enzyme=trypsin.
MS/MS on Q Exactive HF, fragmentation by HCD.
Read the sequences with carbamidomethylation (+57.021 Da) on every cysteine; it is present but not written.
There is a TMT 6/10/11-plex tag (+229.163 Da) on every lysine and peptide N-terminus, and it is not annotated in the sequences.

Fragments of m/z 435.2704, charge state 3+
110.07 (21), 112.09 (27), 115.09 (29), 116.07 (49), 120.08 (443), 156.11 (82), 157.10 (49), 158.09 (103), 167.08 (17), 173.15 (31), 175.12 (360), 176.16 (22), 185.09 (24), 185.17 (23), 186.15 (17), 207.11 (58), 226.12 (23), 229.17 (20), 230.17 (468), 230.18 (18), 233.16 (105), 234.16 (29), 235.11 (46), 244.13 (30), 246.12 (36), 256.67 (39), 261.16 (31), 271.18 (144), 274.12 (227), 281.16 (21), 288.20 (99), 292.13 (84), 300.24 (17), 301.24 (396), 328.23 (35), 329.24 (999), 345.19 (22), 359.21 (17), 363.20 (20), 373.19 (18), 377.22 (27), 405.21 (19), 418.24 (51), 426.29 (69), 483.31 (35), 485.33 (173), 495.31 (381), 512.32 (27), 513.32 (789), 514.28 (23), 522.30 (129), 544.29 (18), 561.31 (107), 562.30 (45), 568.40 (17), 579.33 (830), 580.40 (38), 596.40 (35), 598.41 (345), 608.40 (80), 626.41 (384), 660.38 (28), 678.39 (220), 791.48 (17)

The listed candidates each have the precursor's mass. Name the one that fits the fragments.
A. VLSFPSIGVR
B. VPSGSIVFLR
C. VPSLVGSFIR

Answer: C
Tally of matched b and y ions: 2 for A, 6 for B and 10 for C.

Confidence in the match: secure, 99%
Identified fragments:
imm. R-NH3 112.09
imm. F 120.08
internal VG 157.10
y1-NH3 158.09
internal PS-H2O 167.08
y1 175.12
internal PS 185.09
internal SF-CO 207.11
internal VGS-H2O 226.12
cleaved tag 230.17
internal FI-CO 233.16
internal SF 235.11
internal VGS 244.13
internal FI 261.16
y2-NH3 271.18
internal GSF-H2O 274.12
y5-H2O^2 281.16
y2 288.20
internal GSF 292.13
a1 301.24
b1 329.24
internal GSFI 405.21
y3-NH3 418.24
b2 426.29
a3 485.33
b3-H2O 495.31
b3 513.32
y4 522.30
y5-H2O 561.31
y5-NH3 562.30
y5 579.33
a4 598.41
b4-H2O 608.40
b4 626.41
y6-H2O 660.38
y6 678.39
y7 791.48